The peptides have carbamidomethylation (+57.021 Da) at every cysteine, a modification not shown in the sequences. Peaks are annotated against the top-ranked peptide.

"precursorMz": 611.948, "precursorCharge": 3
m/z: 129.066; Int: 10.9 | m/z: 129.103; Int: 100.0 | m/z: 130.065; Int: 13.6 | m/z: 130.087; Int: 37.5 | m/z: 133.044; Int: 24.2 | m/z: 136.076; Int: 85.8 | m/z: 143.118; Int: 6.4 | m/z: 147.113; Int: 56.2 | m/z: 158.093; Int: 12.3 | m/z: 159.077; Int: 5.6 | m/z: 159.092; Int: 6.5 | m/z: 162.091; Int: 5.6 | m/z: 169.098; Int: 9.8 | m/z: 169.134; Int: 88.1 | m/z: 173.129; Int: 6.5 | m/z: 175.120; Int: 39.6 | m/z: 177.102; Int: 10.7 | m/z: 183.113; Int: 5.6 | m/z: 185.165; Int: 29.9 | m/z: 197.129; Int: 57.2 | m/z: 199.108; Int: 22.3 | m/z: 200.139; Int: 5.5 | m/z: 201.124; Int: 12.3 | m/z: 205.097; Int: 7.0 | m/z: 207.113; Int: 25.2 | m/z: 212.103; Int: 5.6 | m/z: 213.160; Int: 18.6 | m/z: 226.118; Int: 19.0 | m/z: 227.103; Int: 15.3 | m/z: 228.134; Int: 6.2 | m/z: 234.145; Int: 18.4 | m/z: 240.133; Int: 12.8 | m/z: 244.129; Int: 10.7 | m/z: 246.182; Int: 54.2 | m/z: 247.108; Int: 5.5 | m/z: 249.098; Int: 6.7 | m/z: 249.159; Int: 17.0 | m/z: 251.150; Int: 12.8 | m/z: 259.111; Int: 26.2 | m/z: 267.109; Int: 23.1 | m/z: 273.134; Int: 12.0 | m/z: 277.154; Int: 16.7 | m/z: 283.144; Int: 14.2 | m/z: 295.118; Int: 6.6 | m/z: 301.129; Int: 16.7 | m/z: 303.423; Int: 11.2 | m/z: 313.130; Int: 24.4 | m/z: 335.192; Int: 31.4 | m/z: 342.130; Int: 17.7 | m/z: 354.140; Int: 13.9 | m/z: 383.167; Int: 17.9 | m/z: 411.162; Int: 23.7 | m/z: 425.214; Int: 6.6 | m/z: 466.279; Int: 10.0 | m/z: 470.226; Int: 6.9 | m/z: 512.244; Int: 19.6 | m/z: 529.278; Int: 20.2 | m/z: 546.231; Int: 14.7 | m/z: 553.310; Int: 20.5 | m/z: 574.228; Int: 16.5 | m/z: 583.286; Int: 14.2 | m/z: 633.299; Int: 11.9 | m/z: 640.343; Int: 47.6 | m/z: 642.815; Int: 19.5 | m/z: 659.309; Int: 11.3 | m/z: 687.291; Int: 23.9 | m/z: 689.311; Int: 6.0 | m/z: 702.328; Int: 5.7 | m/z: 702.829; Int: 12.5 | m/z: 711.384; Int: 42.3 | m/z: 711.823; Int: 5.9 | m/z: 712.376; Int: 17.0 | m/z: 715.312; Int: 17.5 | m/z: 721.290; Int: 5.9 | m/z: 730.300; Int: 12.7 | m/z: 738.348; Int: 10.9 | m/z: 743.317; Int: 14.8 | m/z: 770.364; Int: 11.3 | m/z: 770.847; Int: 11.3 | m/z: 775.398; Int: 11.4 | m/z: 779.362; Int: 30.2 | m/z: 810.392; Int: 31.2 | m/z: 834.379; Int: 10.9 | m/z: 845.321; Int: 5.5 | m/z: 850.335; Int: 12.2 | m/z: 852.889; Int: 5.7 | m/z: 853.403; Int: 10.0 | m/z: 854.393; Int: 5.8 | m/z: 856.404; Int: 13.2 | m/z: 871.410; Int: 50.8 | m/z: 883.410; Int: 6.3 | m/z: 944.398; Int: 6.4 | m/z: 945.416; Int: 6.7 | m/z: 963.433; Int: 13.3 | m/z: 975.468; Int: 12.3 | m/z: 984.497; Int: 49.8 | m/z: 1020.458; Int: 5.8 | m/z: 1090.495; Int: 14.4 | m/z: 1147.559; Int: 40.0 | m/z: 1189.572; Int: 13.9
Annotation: [(129.103, "y1-H2O+"), (130.087, "y1-NH3+"), (133.044, "imm C(cam)"), (136.076, "imm Y"), (147.113, "y1+"), (259.111, "b2-H2O+"), (354.140, "internal-SEH"), (411.162, "internal-GSEH"), (466.279, "y3+"), (553.310, "y4+"), (640.343, "y5+"), (642.815, "y10++"), (711.384, "y6+"), (770.364, "y13-H2O++"), (770.847, "y13-NH3++"), (779.362, "y13++"), (850.335, "b7+"), (852.889, "y14++"), (853.403, "y7-H2O+"), (854.393, "y7-NH3+"), (871.410, "y7+"), (945.416, "b8-H2O+"), (963.433, "b8+"), (984.497, "y8+"), (1147.559, "y9+")]
Candidates, best first:
  (ac)-SFGSEHYLCASSYRK | 99%
Chemical formula: C80H116N22O26S
Calculated mass: 1832.8152 Da
Matched intensity: 39%
Backbone bonds with an ion: 11 of 14
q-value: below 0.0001
Organism: Felis catus
Measured neutral mass: 1832.822 Da
Order taken from the database: G3-E5, Y13-R14

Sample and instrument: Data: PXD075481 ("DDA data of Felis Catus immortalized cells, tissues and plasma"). The analysed material came from Felis catus. Sample conditions: material: brain tissue; health: healthy. The digest was prepared with trypsin. Peptides were fragmented with HCD and the spectra were recorded on Q Exactive HF.